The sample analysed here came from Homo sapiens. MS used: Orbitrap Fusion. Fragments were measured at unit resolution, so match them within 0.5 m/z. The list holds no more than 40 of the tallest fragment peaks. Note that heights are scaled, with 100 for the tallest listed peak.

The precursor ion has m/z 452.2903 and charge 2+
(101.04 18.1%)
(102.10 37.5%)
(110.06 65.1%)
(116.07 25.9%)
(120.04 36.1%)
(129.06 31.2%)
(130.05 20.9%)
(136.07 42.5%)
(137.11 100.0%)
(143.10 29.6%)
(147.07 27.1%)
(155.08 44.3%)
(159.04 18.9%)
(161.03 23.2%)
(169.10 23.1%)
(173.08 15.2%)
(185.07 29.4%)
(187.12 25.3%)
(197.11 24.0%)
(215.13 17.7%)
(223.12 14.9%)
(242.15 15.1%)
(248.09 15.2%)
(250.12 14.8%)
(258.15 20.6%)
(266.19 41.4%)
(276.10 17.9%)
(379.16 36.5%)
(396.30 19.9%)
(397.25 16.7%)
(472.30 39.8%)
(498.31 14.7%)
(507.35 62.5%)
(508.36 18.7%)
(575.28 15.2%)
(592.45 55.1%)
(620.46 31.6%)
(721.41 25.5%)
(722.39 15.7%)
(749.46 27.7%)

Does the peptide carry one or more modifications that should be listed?
Affirmative: a heavy SILAC label on R1 and a heavy SILAC label on K7.

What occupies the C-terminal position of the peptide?
Residue: lysine (K).

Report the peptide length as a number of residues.
The peptide has 7 residues.

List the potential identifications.
R[Label:13C(6)15N(4)]VLQLEK[Label:13C(6)15N(2)]
How sure: very high
Close rivals: n/a

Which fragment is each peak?
137.11	y1-H2O
507.35	b4
155.08	y1
266.19	b2
379.16	b3
620.46	b5
749.46	b6
508.36	b4 M+1
397.25	y3
248.09	b2-H2O

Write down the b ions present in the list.
b2, b3, b4, b5 and b6.

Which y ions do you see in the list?
y1 and y3.